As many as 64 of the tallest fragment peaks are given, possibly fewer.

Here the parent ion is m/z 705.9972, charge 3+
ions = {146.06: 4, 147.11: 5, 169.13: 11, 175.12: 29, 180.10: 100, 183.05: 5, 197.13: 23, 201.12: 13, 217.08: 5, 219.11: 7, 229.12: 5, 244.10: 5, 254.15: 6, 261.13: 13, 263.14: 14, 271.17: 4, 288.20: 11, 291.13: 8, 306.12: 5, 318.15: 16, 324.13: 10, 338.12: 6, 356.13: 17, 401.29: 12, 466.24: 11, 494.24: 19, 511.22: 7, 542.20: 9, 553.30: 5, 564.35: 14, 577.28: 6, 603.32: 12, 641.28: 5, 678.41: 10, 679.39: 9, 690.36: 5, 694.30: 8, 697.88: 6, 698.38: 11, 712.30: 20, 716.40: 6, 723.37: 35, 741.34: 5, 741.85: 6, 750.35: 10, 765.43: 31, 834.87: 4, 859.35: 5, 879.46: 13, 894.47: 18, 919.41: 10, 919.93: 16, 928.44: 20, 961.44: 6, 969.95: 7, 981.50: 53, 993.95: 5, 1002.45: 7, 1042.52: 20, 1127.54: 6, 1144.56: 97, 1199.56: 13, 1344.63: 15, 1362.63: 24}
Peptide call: LM[Oxidation]GLGEHW[Dioxidation]YSESNYILR
Conf.: very likely
Formula: C94H138N24O30S
Error: -1.6 ppm
Matched intensity: 52%
Species: Drosophila melanogaster
Order not shown by the fragments: L1-M2, L4-E6, S12-N13
Explained peaks: y1 = 175.12, b2-CH4SO = 197.13, internal SE = 217.08, b3-CH4SO = 254.15, b2 = 261.13, y2-NH3 = 271.17, y2 = 288.20, internal GEH-H2O = 306.12, b3 = 318.15, internal GEH = 324.13, internal HW[Dioxidation] = 356.13, y3 = 401.29, internal GEHW[Dioxidation] = 542.20, b6-CH4SO = 553.30, y4 = 564.35, y11-H2O^2+ = 741.34, y11-NH3^2+ = 741.85, y11^2+ = 750.35, y6 = 765.43, y13-NH3^2+ = 834.87, y7 = 894.47, y15-NH3^2+ = 919.93, y15^2+ = 928.44, y8 = 981.50, y9-NH3 = 1127.54, y9 = 1144.56, y10-H2O = 1344.63, y10 = 1362.63

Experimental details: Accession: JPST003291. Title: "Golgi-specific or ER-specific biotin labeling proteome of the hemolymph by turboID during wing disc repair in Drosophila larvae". Sample origin: Drosophila melanogaster. Sample details: material: larval hemolymph; genotype: fat body Mgat2-V5-TurboID (Golgi-targeted); treatment: wing disc ablation. Proteolytic enzyme: trypsin. Setup: Q Exactive, HCD.